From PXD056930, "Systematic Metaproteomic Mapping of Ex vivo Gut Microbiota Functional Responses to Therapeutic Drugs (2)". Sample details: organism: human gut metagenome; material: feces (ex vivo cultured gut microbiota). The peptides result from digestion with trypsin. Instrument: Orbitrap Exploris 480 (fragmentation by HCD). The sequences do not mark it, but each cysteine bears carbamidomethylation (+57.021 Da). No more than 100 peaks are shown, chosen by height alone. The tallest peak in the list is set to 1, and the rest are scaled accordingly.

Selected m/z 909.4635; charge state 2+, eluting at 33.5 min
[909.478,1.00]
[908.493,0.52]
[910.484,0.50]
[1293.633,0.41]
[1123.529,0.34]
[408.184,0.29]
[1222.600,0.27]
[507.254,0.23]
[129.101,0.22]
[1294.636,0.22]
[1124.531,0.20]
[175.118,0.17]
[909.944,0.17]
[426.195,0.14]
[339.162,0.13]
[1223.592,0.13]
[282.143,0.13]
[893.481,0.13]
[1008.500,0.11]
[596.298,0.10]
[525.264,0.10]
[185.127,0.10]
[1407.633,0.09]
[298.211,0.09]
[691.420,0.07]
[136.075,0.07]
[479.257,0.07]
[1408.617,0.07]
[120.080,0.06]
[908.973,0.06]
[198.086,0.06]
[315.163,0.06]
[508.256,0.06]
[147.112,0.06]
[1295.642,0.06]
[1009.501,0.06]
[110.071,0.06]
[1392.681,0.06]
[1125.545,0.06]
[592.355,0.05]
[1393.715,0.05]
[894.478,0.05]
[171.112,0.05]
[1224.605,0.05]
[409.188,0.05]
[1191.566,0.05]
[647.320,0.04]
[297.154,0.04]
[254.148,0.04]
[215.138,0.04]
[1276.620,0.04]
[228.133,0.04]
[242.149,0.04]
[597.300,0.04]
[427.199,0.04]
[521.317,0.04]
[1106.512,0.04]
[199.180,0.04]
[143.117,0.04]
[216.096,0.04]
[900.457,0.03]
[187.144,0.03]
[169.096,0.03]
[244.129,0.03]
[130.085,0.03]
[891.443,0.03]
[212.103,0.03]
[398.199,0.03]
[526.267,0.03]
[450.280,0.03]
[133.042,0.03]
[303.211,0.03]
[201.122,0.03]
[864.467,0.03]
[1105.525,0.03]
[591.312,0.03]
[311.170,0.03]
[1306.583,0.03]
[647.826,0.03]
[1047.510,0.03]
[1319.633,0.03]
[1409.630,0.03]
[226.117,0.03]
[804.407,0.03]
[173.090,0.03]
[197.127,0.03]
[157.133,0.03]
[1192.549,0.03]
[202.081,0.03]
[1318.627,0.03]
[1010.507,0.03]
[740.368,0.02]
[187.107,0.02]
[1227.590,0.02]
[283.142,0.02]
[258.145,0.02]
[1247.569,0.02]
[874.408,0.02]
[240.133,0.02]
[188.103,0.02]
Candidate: (pyro)-QVAGSVAVDDSDVAAFKR
Confidence in the match: strong, 90%
PTMs: cyclisation to pyroglutamate on the N-terminus | Precursor mass error: +9.3 ppm | Matched intensity: 51% | Backbone bonds with an ion: 15 of 17 | Stretches of unproven order: Q1-V2, S11-D12
Ion assignments: y1+ 175.118 | y2+ 303.211 | y3+ 450.280 | y4+ 521.317 | y5+ 592.355 | y6+ 691.420 | y8+ 893.481 | y9+ 1008.500 | y10+ 1123.529 | y11+ 1222.600 | y12+ 1293.633 | y12++ 647.320 | y14++ 740.368 | y16++ 804.407 | b3+ 282.143 | b4+ 339.162 | b5+ 426.195 | b6+ 525.264 | b7+ 596.298 | y10-H2O+ 1105.525 | y10-NH3+ 1106.512 | y12-NH3+ 1276.620 | b5-H2O+ 408.184 | b6-H2O+ 507.254 | a3+ 254.148 | a4+ 311.170 | a5+ 398.199 | internal-VA-CO 143.117 | internal-SV-H2O 169.096 | internal-VA 171.112 | internal-SV 187.107 | internal-AGS-H2O 198.086 | internal-AGS 216.096 | internal-GSV-H2O 226.117 | internal-VAG 228.133 | internal-SVA-H2O 240.133 | internal-VAA 242.149 | internal-GSV 244.129 | internal-SVA 258.145 | internal-VAGS 315.163 | F immonium 120.080 | b5-H2O+ M+1 409.188 | b5+ M+1 427.199 | b6-H2O+ M+1 508.256 | b6+ M+1 526.267 | b7+ M+1 597.300 | y12++ M+1 647.826 | y8+ M+1 894.478 | y9+ M+1 1009.501 | y9+ M+2 1010.507 | y10+ M+1 1124.531 | y12+ M+1 1294.636 | y12+ M+2 1295.642